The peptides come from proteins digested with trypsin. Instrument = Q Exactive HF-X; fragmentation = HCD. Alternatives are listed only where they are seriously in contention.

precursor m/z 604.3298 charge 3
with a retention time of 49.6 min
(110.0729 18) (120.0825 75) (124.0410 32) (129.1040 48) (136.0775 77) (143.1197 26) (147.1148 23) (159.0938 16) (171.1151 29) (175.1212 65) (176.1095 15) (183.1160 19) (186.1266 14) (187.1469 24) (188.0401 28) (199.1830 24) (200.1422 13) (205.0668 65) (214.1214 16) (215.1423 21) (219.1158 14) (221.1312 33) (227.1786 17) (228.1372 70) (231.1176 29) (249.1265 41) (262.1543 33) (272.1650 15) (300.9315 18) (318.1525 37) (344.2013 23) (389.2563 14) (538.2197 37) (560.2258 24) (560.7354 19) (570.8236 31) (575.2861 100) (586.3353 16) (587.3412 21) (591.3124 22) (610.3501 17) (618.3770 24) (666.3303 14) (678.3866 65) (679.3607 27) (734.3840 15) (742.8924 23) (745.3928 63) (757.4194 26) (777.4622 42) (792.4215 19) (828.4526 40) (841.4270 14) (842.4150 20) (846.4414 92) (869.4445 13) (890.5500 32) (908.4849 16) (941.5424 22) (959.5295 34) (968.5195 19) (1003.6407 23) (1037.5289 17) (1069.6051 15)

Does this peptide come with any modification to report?
None.

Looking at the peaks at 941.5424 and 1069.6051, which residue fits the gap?
The gap equals 128.0627 and corresponds to glutamine (Q), which has a residue mass of 128.0586.

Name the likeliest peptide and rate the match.
INVNTEAQLAFHQAVR
How sure: near certain

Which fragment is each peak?
y1+ = 175.1212, y5+ = 610.3501, y6+ = 757.4194, y7+ = 828.4526, y8+ = 941.5424, y9+ = 1069.6051, y10++ = 570.8236, y13++ = 742.8924, y14++ = 792.4215, b2+ = 228.1372, y13-NH3++ = 734.3840, b10-NH3+ = 1037.5289, a2+ = 200.1422, Imm-H = 110.0729, Imm-F = 120.0825
Probably co-isolated: GM(ox)IIVPSYLAK, 2+, precursor 604.35. Ions: y1+ = 147.1148, b2+ = 205.0668, b3+ = 318.1525, y6+ = 678.3866, y7+ = 777.4622, y8+ = 890.5500